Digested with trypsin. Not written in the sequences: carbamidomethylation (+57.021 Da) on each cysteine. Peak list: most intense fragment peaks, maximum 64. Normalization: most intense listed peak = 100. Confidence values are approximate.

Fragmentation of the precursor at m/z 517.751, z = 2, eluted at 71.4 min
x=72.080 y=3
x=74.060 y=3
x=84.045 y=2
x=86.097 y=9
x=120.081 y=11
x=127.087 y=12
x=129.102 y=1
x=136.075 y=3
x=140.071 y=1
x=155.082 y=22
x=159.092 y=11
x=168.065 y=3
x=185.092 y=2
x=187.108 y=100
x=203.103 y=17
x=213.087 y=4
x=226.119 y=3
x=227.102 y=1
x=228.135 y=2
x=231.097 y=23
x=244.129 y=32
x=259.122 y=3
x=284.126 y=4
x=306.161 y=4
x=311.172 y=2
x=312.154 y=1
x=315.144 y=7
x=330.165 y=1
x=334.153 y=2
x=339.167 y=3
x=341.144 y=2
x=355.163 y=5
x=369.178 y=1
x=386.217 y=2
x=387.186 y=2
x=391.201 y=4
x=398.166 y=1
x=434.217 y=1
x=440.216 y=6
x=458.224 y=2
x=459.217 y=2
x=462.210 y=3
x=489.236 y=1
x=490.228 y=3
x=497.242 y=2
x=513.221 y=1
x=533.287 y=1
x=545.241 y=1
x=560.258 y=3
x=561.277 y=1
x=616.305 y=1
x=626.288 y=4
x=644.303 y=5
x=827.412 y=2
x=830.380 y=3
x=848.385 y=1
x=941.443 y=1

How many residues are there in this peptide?
10 amino acid residues.

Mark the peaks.
187.108: y2
244.129: y3
391.201: y4
231.097: b2
330.165: b3
387.186: b4
458.224: b5
644.303: b6
848.385: b8
226.119: y3-H2O
213.087: b2-H2O
312.154: b3-H2O
369.178: b4-H2O
440.216: b5-H2O
626.288: b6-H2O
830.380: b8-H2O
74.060: a1
203.103: a2
616.305: a6
127.087: GP-CO internal
155.082: GP internal
228.135: VGA internal
306.161: WF-CO internal
315.144: GAW internal
334.153: WF internal
462.210: GAWF internal
72.080: imm(V)
84.045: imm(E-H2O)
120.081: imm(F)
159.092: imm(W)

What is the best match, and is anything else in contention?
TEVGAWFGPA
Estimated probability: 99%

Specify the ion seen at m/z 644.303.
The signal at m/z 644.303 corresponds to b6, namely the first 6 residues (TEVGAW), charge 1+.

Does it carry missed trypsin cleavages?
No, none.

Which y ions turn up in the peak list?
y2, y3 and y4.

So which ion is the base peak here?
Ion: y2. m/z: 187.108. Corresponds to the last 2 residues (PA), charge 1+.